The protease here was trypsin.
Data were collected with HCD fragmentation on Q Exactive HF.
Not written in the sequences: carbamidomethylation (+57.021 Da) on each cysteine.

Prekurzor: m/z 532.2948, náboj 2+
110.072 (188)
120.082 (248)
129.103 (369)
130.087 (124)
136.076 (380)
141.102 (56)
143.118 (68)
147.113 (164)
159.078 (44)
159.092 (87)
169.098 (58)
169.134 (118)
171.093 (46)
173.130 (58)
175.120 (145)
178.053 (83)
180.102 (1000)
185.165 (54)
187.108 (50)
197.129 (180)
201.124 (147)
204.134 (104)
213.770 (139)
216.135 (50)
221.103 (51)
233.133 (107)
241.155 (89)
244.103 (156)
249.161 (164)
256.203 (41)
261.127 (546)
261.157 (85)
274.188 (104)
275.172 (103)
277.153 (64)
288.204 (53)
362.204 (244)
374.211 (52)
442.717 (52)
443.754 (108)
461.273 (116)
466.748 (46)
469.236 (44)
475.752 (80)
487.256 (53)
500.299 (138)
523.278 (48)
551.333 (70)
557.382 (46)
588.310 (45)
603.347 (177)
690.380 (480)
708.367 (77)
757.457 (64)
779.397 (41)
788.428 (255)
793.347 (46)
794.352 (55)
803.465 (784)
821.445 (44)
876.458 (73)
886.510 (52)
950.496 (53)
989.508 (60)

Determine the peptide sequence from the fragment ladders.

Converting the precursor at m/z 532.2948 (2+) to neutral mass gives 1062.575 Da.

y ions, from the C-terminus, starting at water plus a proton (19.018):
y1 147.113: +128.095 = K
y2 204.134: +57.021 = G
y3 275.172: +71.038 = A
y4 362.204: +87.032 = S
y5 461.273: +99.069 = V
y7 603.347: +142.074 = maybe A + A
y8 690.380: +87.033 = S
y9 803.465: +113.085 = L/I
y10 950.496: +147.031 = M(+15.99)
Gap between the last y ion and the whole peptide (MH+): 113.09 = L/I

b series, reading in from the N-terminus, initial value a proton (1.007):
b2 261.127: +260.120 = a gap that could be L/I + M(+15.99), or P + Y
b3 374.211: +113.084 = L/I

These steps get as far as LM(ox)LS[gap 142.074]VSAGK, leaving the gaps open. Any L could be I.

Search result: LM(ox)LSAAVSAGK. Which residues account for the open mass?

The gap of 142.074 is AA, calculated 142.074.
Whole peptide: calculated 1062.574 Da, measured 1062.575.

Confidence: secure
Ion assignments:
- y1-H2O, 129.103
- y1-NH3, 130.087
- y1, 147.113
- y2-NH3, 187.108
- b2-CH4SO, 197.129
- y2, 204.134
- a2, 233.133
- b2, 261.127
- y3, 275.172
- y4, 362.204
- b3, 374.211
- y10-CH4SO^2+, 443.754
- y5, 461.273
- y10-H2O^2+, 466.748
- y10^2+, 475.752
- precursor-CH4SO^2+, 500.299
- y7, 603.347
- y8, 690.380
- y9, 803.465
- y10, 950.496